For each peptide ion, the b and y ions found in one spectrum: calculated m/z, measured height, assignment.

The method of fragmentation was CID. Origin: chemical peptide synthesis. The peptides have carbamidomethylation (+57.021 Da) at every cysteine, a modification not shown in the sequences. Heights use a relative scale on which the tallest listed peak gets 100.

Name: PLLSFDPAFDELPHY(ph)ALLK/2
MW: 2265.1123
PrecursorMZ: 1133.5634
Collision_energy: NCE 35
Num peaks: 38
411.260 2 b(4)
444.318 2 y(4)
558.329 3 b(5)
673.356 54 b(6)
687.348 3 y(5)
748.863 4 y(12)²⁺
770.408 2 b(7)
790.393 1 b(14)²⁺
797.389 11 y(13)²⁺
824.407 3 y(6)
841.445 9 b(8)
854.903 2 y(14)²⁺
911.908 3 b(15)²⁺
921.459 36 y(7)
928.437 3 y(15)²⁺
947.427 7 b(16)²⁺
971.953 8 y(16)²⁺
988.514 6 b(9)
1003.969 13 b(17)²⁺
1028.495 13 y(17)²⁺
1034.543 11 y(8)
1060.511 13 b(18)²⁺
1085.037 100 y(18)²⁺
1103.541 12 b(10)
1163.586 4 y(9)
1232.583 6 b(11)
1278.613 14 y(10)
1345.667 14 b(12)
1425.681 8 y(11)
1442.720 1 b(13)
1496.719 11 y(12)
1579.779 3 b(14)
1593.771 86 y(13)
1708.798 8 y(14)
1822.809 2 b(15)
1855.867 1 y(15)
1893.846 2 b(16)
1942.899 1 y(16)

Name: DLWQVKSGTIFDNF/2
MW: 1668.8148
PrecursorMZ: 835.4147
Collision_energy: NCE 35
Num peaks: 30
280.129 7 y(2)
395.156 10 y(3)
415.198 19 b(3)
508.264 2 b(9)²⁺
514.756 3 y(9)²⁺
542.225 54 y(4)
543.256 30 b(4)
564.806 2 b(10)²⁺
628.320 3 y(11)²⁺
638.340 10 b(11)²⁺
642.325 88 b(5)
655.309 13 y(5)
695.854 9 b(12)²⁺
721.359 33 y(12)²⁺
752.875 59 b(13)²⁺
756.356 9 y(6)
770.420 10 b(6)
777.901 4 y(13)²⁺
813.378 16 y(7)
857.452 12 b(7)
900.410 44 y(8)
914.473 12 b(8)
1015.521 18 b(9)
1028.505 87 y(9)
1127.573 41 y(10)
1128.605 100 b(10)
1255.632 19 y(11)
1275.673 27 b(11)
1390.700 17 b(12)
1441.711 1 y(12)

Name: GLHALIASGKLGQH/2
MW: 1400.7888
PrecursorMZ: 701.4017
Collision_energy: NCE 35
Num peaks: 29
284.135 5 y(2)
308.172 12 b(3)
341.157 14 y(3)
379.209 28 b(4)
382.227 7 b(8)²⁺
399.217 5 y(8)²⁺
454.241 17 y(4)
455.759 3 y(9)²⁺
492.293 38 b(5)
531.327 9 b(11)²⁺
547.819 17 y(11)²⁺
582.336 10 y(5)
605.377 86 b(6)
616.349 38 y(12)²⁺
623.867 48 b(13)²⁺
639.357 52 y(6)
672.891 26 y(13)²⁺
676.414 26 b(7)
726.389 60 y(7)
763.446 36 b(8)
797.426 100 y(8)
820.468 7 b(9)
910.510 79 y(9)
948.562 9 b(10)
1023.595 16 y(10)
1061.647 28 b(11)
1094.632 3 y(11)
1118.668 2 b(12)
1246.727 76 b(13)

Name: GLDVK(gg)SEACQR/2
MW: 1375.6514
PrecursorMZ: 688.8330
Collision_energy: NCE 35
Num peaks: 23
286.140 17 b(3)
303.178 5 y(2)
357.693 11 b(6)²⁺
385.208 9 b(4)
457.733 1 b(8)²⁺
463.208 29 y(3)
496.733 22 y(7)²⁺
534.245 32 y(4)
537.748 5 b(9)²⁺
546.267 43 y(8)²⁺
603.780 30 y(9)²⁺
627.346 44 b(5)
660.322 10 y(10)²⁺
663.288 24 y(5)
714.378 7 b(6)
750.320 100 y(6)
843.421 11 b(7)
914.458 14 b(8)
992.458 46 y(7)
1074.488 6 b(9)
1091.526 3 y(8)
1202.547 7 b(10)
1206.553 2 y(9)

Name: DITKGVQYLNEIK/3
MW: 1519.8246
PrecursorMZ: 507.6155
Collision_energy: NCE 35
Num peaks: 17
229.118 14 b(2)
260.197 5 y(2)
308.687 1 y(5)²⁺
371.708 8 b(7)²⁺
390.219 4 y(6)²⁺
453.240 6 b(8)²⁺
454.248 4 y(7)²⁺
515.282 1 b(5)
596.340 4 y(10)²⁺
614.351 4 b(6)
616.366 9 y(5)
631.325 4 b(11)²⁺
646.864 100 y(11)²⁺
687.867 2 b(12)²⁺
742.409 6 b(7)
779.430 18 y(6)
905.473 3 b(8)

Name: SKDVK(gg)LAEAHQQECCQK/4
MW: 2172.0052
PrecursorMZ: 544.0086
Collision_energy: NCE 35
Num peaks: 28
216.134 3 b(2)
331.161 3 b(3)
336.687 9 b(5)²⁺
352.861 1 b(9)³⁺
393.229 12 b(6)²⁺
428.748 24 b(7)²⁺
430.230 20 b(4)
435.202 1 y(3)
463.528 7 y(11)³⁺
483.920 1 b(12)³⁺
490.700 2 y(7)²⁺
493.269 4 b(8)²⁺
501.222 7 y(12)³⁺
526.934 3 b(13)³⁺
559.229 4 y(8)²⁺
581.935 18 y(13)³⁺
595.233 14 y(4)
597.317 3 b(10)²⁺
614.958 4 y(14)³⁺
653.300 3 y(15)³⁺
659.269 80 y(10)²⁺
672.367 6 b(5)
676.307 1 b(16)³⁺
694.788 100 y(11)²⁺
724.275 2 y(5)
725.376 3 b(12)²⁺
751.330 60 y(12)²⁺
785.452 3 b(6)

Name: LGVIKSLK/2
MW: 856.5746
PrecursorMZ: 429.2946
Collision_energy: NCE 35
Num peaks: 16
147.113 9 y(1)
171.113 12 b(2)
260.197 3 y(2)
270.181 29 b(3)
344.242 65 y(6)²⁺
347.229 23 y(3)
356.242 2 b(7)²⁺
372.753 100 y(7)²⁺
383.265 8 b(4)
475.324 40 y(4)
511.360 3 b(5)
588.408 91 y(5)
598.392 6 b(6)
687.476 28 y(6)
711.476 22 b(7)
744.498 43 y(7)

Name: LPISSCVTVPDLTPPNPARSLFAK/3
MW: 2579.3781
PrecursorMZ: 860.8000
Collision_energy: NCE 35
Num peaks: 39
324.228 3 b(3)
365.218 2 y(3)
411.260 2 b(4)
445.266 1 y(8)²⁺
498.292 2 b(5)
502.288 2 y(9)²⁺
550.814 5 y(10)²⁺
565.334 2 y(5)
599.341 74 y(11)²⁺
649.864 4 y(12)²⁺
658.323 3 b(6)
706.406 30 y(13)²⁺
721.436 3 y(6)
757.391 6 b(7)
763.920 1 y(14)²⁺
812.446 76 y(15)²⁺
889.525 5 y(8)
912.504 54 y(17)²⁺
957.507 15 b(9)
962.039 32 y(18)²⁺
1003.568 2 y(9)
1042.054 36 y(19)²⁺
1052.049 3 b(20)²⁺
1054.560 2 b(10)
1085.570 45 y(20)²⁺
1100.621 8 y(10)
1108.591 2 b(21)²⁺
1129.086 100 y(21)²⁺
1169.587 9 b(11)
1182.125 2 b(22)²⁺
1185.628 42 y(22)²⁺
1197.674 17 y(11)
1217.644 2 b(23)²⁺
1234.154 4 y(23)²⁺
1282.671 1 b(12)
1298.722 2 y(12)
1383.719 3 b(13)
1411.806 2 y(13)
1623.885 4 y(15)

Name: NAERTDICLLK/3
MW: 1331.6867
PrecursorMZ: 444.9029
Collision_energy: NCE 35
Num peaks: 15
147.113 1 y(1)
186.087 5 b(2)
187.144 5 y(3)²⁺
260.197 2 y(2)
267.159 3 y(4)²⁺
323.701 4 y(5)²⁺
344.156 3 b(6)²⁺
373.281 5 y(3)
400.698 3 b(7)²⁺
509.789 8 y(8)²⁺
533.312 16 y(4)
537.256 4 b(9)²⁺
574.311 100 y(9)²⁺
609.829 27 y(10)²⁺
646.396 6 y(5)

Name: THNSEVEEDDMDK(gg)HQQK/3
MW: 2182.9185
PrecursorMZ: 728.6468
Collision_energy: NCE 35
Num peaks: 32
220.598 2 b(4)²⁺
239.114 14 b(2)
353.157 4 b(3)
391.717 4 y(5)²⁺
403.230 2 y(3)
514.751 14 y(7)²⁺
540.289 7 y(4)
569.231 5 b(5)
572.264 20 y(8)²⁺
629.778 7 y(9)²⁺
644.243 3 b(11)²⁺
668.300 7 b(6)
694.299 4 y(10)²⁺
701.757 16 b(12)²⁺
758.820 6 y(11)²⁺
782.427 3 y(5)
797.342 5 b(7)
808.354 9 y(12)²⁺
822.826 2 b(13)²⁺
872.876 8 y(13)²⁺
891.355 6 b(14)²⁺
897.454 1 y(6)
916.392 38 y(14)²⁺
926.385 2 b(8)
955.385 6 b(15)²⁺
973.413 100 y(15)²⁺
1019.414 6 b(16)²⁺
1028.494 5 y(7)
1041.412 6 b(9)
1143.521 4 y(8)
1156.439 4 b(10)
1402.506 1 b(12)

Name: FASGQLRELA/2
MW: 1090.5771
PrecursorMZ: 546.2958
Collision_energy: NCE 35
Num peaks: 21
203.139 3 y(2)
219.113 13 b(2)
306.145 4 b(3)
332.182 1 y(3)
363.166 1 b(4)
380.709 2 b(7)²⁺
437.243 11 y(8)²⁺
445.230 13 b(8)²⁺
472.762 7 y(9)²⁺
488.283 48 y(4)
491.225 7 b(5)
501.772 100 b(9)²⁺
601.367 14 y(5)
604.309 6 b(6)
729.425 6 y(6)
760.410 12 b(7)
786.447 12 y(7)
873.479 49 y(8)
889.453 15 b(8)
944.516 3 y(9)
1002.537 1 b(9)

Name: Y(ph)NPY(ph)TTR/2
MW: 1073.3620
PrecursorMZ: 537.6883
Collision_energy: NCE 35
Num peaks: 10
175.119 3 y(1)
358.080 50 b(2)
359.152 46 y(5)²⁺
377.214 3 y(3)
416.173 2 y(6)²⁺
455.133 1 b(3)
620.244 2 y(4)
698.162 3 b(4)
717.297 100 y(5)
900.258 4 b(6)

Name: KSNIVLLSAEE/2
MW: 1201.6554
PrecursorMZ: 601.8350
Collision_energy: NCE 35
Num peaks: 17
277.103 13 y(2)
330.177 2 b(3)
348.140 5 y(3)
435.172 54 y(4)
443.261 15 b(4)
463.787 1 b(9)²⁺
528.308 16 b(10)²⁺
542.330 32 b(5)
548.256 24 y(5)
655.414 29 b(6)
661.340 28 y(6)
760.409 16 y(7)
768.498 100 b(7)
855.530 15 b(8)
926.567 22 b(9)
1055.609 25 b(10)
1074.568 2 y(10)

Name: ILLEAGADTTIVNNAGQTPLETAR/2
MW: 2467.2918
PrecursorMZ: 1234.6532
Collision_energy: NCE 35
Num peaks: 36
347.204 2 y(3)
469.302 1 b(4)
476.246 4 y(4)
540.339 2 b(5)
589.330 2 y(5)
597.361 2 b(6)
668.398 12 b(7)
686.383 100 y(6)
783.425 8 b(8)
787.431 75 y(7)
884.472 10 b(9)
915.489 13 y(8)
964.987 2 y(19)²⁺
972.511 64 y(9)
985.520 9 b(10)
1000.506 10 y(20)²⁺
1043.548 32 y(10)
1098.604 17 b(11)
1121.569 5 y(22)²⁺
1157.591 26 y(11)
1197.672 33 b(12)
1271.634 87 y(12)
1311.715 13 b(13)
1370.702 83 y(13)
1425.758 8 b(14)
1483.786 29 y(14)
1496.796 23 b(15)
1553.817 3 b(16)
1584.834 18 y(15)
1681.875 39 b(17)
1685.882 12 y(16)
1782.923 38 b(18)
1800.909 16 y(17)
1871.946 5 y(18)
1928.967 9 y(19)
1993.060 5 b(20)